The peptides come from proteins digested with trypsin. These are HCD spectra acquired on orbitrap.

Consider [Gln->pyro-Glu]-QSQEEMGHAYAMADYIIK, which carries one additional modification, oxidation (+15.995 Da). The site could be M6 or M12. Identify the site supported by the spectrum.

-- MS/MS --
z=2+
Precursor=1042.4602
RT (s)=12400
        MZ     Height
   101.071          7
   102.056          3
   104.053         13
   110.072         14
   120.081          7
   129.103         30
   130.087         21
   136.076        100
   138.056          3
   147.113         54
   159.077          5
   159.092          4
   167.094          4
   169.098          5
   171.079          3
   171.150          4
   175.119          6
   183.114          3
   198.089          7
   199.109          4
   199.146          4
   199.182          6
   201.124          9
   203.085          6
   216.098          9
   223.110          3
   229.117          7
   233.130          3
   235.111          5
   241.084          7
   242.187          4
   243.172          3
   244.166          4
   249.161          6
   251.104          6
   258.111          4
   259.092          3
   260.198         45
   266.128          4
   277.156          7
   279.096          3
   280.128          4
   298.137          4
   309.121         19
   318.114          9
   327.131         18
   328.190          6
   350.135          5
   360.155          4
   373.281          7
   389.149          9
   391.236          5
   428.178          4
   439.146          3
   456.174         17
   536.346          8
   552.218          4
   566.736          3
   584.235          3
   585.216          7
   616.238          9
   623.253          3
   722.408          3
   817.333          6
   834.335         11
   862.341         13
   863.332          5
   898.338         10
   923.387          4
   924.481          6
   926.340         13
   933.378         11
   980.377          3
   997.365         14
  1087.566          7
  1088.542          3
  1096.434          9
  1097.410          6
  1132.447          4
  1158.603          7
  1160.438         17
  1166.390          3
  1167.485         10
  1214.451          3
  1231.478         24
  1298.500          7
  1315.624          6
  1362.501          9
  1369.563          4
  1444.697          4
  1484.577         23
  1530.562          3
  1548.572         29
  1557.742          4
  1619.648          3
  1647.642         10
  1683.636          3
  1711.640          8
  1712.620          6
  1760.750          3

What is seen for b9 at 997.365, b10 at 1160.438 and b11 at 1231.478 fits M6 and does not fit M12. Site assignment: M6 ([Gln->pyro-Glu]-QSQEEM[Oxidation]GHAYAMADYIIK).

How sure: high
Fragment matches: 101.071 [immonium Q] | 102.056 [immonium E] | 104.053 [immonium M] | 110.072 [immonium H] | 129.103 [y1-H2O] | 130.087 [y1-NH3] | 136.076 [immonium Y] | 147.113 [y1] | 171.079 [a2] | 198.089 [int(SQ-H2O)] | 203.085 [int(AM)] | 216.098 [int(SQ)] | 235.111 [int(AY)] | 241.084 [int(EE-H2O)] | 242.187 [y2-H2O] | 243.172 [y2-NH3] | 249.161 [int(YI-CO)] | 251.104 [int(DY-CO)] | 258.111 [int(QE)] | 259.092 [int(EE)] | 260.198 [y2] | 266.128 [int(GHA)] | 277.156 [int(YI)] | 279.096 [int(DY)] | 309.121 [b3-H2O] | 318.114 [int(MAD)] | 327.131 [b3] | 350.135 [int(ADY)] | 373.281 [y3] | 389.149 [int(AMAD)] | 428.178 [a4] | 439.146 [b4-NH3] | 456.174 [b4] | 536.346 [y4] | 585.216 [b5] | 616.238 [b11++] | 722.408 [y6] | 898.338 [a8] | 924.481 [y8] | 926.340 [b8] | 933.378 [b9-CH4SO] | 997.365 [b9] | 1087.566 [y9] | 1096.434 [b10-CH4SO] | 1158.603 [y10] | 1160.438 [b10] | 1214.451 [b11-NH3] | 1231.478 [b11] | 1362.501 [b12] | 1484.577 [b14-CH4SO] | 1530.562 [b14-H2O] | 1548.572 [b14] | 1647.642 [b15-CH4SO] | 1683.636 [a15] | 1711.640 [b15]